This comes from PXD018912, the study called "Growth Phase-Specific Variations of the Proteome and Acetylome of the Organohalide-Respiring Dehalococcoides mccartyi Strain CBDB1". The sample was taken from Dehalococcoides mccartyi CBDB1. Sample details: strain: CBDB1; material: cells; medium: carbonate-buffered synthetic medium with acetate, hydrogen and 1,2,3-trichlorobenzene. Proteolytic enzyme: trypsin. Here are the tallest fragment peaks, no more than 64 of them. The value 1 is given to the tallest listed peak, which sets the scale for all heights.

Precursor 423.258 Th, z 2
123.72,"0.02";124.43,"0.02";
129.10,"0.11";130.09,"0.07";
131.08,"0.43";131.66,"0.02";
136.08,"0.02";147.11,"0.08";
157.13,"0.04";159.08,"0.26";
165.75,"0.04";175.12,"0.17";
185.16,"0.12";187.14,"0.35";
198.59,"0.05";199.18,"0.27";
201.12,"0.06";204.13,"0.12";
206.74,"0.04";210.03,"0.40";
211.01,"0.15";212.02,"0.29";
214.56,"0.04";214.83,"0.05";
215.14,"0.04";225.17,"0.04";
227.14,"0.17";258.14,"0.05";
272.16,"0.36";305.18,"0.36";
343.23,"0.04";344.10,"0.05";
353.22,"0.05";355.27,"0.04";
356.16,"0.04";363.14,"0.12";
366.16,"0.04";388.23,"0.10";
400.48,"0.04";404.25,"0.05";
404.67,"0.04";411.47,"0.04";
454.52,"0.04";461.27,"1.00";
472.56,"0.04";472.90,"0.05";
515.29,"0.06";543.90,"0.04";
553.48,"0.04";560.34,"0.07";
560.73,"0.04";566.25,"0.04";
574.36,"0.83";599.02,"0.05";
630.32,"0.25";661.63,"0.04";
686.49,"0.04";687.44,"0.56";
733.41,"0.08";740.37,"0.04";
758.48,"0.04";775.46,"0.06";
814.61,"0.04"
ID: SALIGVTGK (confident, 99%)
Calculated mass: 844.5018 Da
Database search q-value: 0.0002
Protein: Cell division protein FtsA (ftsA-2, Q3Z8S0)
Protein's organism: Dehalococcoides mccartyi
Stretches of unproven order: none
Ions assigned: 461.27 y5; 574.36 y6; 687.44 y7; 131.08 a2; 272.16 b3; 305.18 y3; 159.08 b2; 204.13 y2; 129.10 y1-H2O; 147.11 y1; 130.09 y1-NH3; 201.12 int VT; 404.25 y4; 258.14 int GVT; 758.48 y8